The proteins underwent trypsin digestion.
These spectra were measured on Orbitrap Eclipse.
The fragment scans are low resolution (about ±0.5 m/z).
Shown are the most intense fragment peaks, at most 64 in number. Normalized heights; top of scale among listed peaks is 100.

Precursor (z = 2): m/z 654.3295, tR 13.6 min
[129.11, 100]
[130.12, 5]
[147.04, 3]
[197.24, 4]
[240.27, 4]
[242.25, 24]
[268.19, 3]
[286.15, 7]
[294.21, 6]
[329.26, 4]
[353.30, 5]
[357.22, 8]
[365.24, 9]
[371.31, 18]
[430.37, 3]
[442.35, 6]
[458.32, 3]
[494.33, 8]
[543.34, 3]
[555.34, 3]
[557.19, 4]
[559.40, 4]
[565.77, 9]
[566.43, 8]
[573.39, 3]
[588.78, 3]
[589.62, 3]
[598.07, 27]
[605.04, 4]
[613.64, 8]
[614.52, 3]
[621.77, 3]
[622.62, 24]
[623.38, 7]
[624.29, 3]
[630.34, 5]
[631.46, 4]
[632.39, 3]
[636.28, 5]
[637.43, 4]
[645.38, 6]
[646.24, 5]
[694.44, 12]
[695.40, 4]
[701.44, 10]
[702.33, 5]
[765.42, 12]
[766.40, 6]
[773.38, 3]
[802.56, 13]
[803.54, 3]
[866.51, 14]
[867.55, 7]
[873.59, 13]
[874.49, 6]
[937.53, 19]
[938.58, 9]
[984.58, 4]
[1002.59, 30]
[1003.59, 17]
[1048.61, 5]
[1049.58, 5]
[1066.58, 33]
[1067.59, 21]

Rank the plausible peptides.
LKEATAAEEAM(+15.99)K [0.99]

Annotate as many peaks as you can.
129.11 = y1-H2O | 242.25 = b2 | 294.21 = y2 | 353.30 = b3-H2O | 365.24 = y3 | 371.31 = b3 | 442.35 = b4 | 494.33 = y4 | 543.34 = b5 | 598.07 = y11++ | 623.38 = y5 | 624.29 = y5 iso1 | 645.38 = prec-H2O++ | 694.44 = y6 | 695.40 = y6 iso1 | 765.42 = y7 | 766.40 = y7 iso1 | 866.51 = y8 | 867.55 = y8 iso1 | 937.53 = y9 | 938.58 = y9 iso1 | 1048.61 = y10-H2O | 1066.58 = y10 | 1067.59 = y10 iso1

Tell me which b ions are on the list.
b2, b3, b4 and b5.

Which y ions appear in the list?
y2, y3, y4, y5, y6, y7, y8, y9, y10 and y11.

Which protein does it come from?
Uncharacterized protein (TGME49_313380, A0A125YKB4), residues 201 to 212.

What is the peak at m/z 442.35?
m/z 442.35 is assigned as b4, that is, the first 4 residues (LKEA), charge 1+.